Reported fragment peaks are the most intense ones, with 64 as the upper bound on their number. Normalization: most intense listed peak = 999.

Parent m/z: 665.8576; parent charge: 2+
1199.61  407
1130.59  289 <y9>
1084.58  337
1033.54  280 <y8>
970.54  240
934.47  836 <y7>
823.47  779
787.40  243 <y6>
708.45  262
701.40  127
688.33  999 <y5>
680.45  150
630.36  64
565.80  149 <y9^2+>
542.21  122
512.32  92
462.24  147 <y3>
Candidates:
1. VTPVFVPEWEK 99%
Modified residues: none; Molecular formula: C65H95N13O17; Calculated monoisotopic mass: 1329.6969 Da; Explained intensity: 53%; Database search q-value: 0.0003

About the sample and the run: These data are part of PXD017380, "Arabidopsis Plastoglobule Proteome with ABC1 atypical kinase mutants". Organism of origin: Arabidopsis thaliana. Sample details: strain: Col-0; time: 2.5 weeks growth; medium: soil, 16 hour photoperiod. The proteins underwent trypsin digestion. The mass spectrometer used for acquisition was Q Exactive.